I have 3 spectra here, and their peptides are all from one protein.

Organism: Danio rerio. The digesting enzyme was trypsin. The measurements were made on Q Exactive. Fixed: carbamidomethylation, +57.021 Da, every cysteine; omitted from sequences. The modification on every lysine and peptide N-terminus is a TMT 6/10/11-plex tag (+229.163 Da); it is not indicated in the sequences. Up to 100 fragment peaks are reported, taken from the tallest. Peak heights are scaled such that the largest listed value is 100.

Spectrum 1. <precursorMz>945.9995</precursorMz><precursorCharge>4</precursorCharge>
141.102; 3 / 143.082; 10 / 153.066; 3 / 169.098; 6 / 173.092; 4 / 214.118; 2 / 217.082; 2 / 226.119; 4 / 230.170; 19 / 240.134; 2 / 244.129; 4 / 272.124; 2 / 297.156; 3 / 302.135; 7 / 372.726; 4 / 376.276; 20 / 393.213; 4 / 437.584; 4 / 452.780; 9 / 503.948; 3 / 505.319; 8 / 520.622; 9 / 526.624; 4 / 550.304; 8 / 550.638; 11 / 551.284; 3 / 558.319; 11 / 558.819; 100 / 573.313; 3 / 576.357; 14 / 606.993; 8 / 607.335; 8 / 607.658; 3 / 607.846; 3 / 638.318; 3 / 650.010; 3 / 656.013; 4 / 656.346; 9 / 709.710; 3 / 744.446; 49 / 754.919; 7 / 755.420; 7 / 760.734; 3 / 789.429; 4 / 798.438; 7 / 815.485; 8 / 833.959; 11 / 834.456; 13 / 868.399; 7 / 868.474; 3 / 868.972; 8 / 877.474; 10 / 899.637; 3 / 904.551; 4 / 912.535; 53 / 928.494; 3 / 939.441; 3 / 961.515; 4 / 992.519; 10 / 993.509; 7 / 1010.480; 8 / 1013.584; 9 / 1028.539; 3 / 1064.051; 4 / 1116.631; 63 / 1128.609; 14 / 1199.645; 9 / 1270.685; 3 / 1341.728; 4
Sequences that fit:
1. TESKPDPPPTSASTEAAATAAAAADTPAPAAEK	99%
Peak labels: 141.102 is int PA-CO; 143.082 is int AA; 169.098 is int PA; 173.092 is int AT; 214.118 is int AAA; 217.082 is int ES; 226.119 is int AAT-H2O; 230.170 is intact tag; 240.134 is int APA; 244.129 is int AAT; 272.124 is int EAA; 302.135 is int TEA; 372.726 is y(5)++; 376.276 is y(1); 393.213 is int PPPT; 452.780 is b(4)++; 505.319 is y(2); 550.304 is b(6)-NH3++; 551.284 is int PPPTSA; 558.819 is b(6)++; 576.357 is y(3); 744.446 is y(5); 754.919 is b(10)++; 755.420 is b(10)++ iso1; 789.429 is b(11)-H2O++; 798.438 is b(11)++; 815.485 is y(6); 833.959 is b(12)++; 834.456 is b(12)++ iso1; 868.474 is b(13)-H2O++; 877.474 is b(13)++; 904.551 is b(4); 912.535 is y(7); 992.519 is b(15)++; 1013.584 is y(8); 1116.631 is b(6); 1128.609 is y(9); 1199.645 is y(10); 1270.685 is y(11); 1341.728 is y(12)

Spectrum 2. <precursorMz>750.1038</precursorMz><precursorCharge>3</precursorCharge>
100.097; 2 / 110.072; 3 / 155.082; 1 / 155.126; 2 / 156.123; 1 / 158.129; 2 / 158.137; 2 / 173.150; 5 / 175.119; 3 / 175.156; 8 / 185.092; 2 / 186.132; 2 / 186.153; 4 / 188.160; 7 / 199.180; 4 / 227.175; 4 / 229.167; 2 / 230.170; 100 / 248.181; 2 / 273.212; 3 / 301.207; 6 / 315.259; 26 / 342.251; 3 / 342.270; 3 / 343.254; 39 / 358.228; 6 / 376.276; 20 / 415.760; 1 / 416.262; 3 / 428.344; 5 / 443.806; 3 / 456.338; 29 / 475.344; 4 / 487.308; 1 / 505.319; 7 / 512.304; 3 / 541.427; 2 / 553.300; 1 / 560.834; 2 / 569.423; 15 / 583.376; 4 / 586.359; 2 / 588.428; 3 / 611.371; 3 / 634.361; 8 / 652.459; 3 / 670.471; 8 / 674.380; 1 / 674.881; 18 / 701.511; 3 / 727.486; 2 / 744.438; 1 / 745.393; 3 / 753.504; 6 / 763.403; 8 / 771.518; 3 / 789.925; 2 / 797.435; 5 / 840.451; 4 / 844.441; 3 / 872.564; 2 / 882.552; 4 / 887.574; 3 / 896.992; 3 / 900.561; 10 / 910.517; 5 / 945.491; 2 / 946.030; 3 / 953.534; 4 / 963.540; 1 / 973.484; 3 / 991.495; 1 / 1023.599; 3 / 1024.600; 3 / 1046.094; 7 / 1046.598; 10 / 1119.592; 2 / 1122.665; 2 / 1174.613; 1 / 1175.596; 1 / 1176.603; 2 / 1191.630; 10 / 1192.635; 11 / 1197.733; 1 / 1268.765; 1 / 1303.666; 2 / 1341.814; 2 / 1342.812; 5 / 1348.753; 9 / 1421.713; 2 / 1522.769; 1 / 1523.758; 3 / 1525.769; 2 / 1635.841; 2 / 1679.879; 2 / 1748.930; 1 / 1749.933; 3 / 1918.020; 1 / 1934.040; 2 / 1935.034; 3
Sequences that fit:
1. IILTTEPMKEEEK	99%
Peak labels: 199.180 is int IL-CO; 227.175 is int IL; 230.170 is intact tag; 315.259 is a(1); 343.254 is b(1); 376.276 is y(1); 428.344 is a(2); 456.338 is b(2); 487.308 is y(2)-H2O; 505.319 is y(2); 541.427 is a(3); 560.834 is y(5)++; 569.423 is b(3); 586.359 is int PMK; 634.361 is y(3); 652.459 is b(4)-H2O; 670.471 is b(4); 674.881 is y(7)++; 744.438 is prec-NH3+++; 745.393 is y(4)-H2O; 753.504 is b(5)-H2O; 763.403 is y(4); 771.518 is b(5); 789.925 is y(9)++; 840.451 is y(10)++; 844.441 is int PMKEE; 872.564 is a(6); 882.552 is b(6)-H2O; 896.992 is y(11)++; 900.561 is b(6); 953.534 is y(12)++; 973.484 is int PMKEEE; 1348.753 is y(7); 1679.879 is y(10)
Likely interfering peptide: AGPGVGELIVK (2+), giving 358.228 is b(2); 475.344 is y(2); 512.304 is b(4); 588.428 is y(3); 611.371 is b(5); 701.511 is y(4); 797.435 is b(7); 887.574 is y(6); 910.517 is b(8); 1023.599 is b(9); 1122.665 is b(10); 1197.733 is y(10)

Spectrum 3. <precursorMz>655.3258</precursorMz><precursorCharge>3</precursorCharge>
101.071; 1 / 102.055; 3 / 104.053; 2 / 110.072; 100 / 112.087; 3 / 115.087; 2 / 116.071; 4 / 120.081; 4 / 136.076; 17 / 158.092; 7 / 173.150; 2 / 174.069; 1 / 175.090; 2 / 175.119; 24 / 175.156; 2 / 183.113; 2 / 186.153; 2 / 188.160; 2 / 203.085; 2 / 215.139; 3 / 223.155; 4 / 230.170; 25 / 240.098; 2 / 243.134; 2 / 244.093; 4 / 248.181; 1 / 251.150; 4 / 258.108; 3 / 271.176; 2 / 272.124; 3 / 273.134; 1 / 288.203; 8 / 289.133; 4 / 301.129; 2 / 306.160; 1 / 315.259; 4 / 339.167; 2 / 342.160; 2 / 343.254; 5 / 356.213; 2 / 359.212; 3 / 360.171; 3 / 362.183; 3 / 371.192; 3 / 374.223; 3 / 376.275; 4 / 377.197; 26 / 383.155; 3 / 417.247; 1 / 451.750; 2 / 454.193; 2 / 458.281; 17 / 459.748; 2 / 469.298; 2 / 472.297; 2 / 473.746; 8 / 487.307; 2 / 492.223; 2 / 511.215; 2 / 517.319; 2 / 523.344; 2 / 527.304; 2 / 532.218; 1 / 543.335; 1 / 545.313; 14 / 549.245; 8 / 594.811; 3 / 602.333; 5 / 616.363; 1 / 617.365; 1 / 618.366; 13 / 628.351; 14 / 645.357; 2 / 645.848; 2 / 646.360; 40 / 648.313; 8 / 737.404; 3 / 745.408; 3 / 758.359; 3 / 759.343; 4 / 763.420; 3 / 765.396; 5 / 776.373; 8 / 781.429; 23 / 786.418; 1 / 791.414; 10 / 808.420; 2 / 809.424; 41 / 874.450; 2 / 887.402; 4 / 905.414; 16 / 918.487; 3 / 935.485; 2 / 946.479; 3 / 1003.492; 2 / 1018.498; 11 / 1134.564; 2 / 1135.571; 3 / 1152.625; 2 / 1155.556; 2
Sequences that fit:
1. IDSTYHLEQVGDAMR	99%
Peak labels: 101.071 is imm Q; 102.055 is imm E; 104.053 is imm M; 110.072 is imm H; 112.087 is imm R-NH3; 136.076 is imm Y; 158.092 is y(1)-NH3; 175.090 is int AM-CO; 175.119 is y(1); 203.085 is int AM; 215.139 is int LE-CO; 223.155 is int HL-CO; 230.170 is intact tag; 240.098 is int EQ-H2O; 243.134 is int LE; 244.093 is int GDA; 251.150 is int HL; 258.108 is int EQ; 272.124 is int VGD; 273.134 is int YH-CO; 289.133 is y(2)-NH3; 301.129 is int YH; 306.160 is y(2); 315.259 is a(1); 343.254 is b(1); 360.171 is y(3)-NH3; 371.192 is int LEQ; 377.197 is y(3); 458.281 is b(2); 473.746 is b(6)++; 492.223 is y(4); 517.319 is a(3); 527.304 is b(3)-H2O; 532.218 is y(5)-NH3; 545.313 is b(3); 549.245 is y(5); 594.811 is b(8)++; 618.366 is a(4); 628.351 is b(4)-H2O; 646.360 is b(4); 648.313 is y(6); 758.359 is y(7)-H2O; 759.343 is y(7)-NH3; 776.373 is y(7); 781.429 is a(5); 791.414 is b(5)-H2O; 809.424 is b(5); 887.402 is y(8)-H2O; 905.414 is y(8); 918.487 is a(6); 946.479 is b(6); 1018.498 is y(9); 1155.556 is y(10)

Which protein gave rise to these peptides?
Synaptic vesicle membrane protein VAT-1 homolog (vat1, Q8JFV8).

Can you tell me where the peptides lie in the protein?
TESKPDPPPTSASTEAAATAAAAADTPAPAAEK (30-62), IDSTYHLEQVGDAMR (380-394), IILTTEPMKEEEK (405-417).

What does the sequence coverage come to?
Of 484 residues, they cover 61 (13%).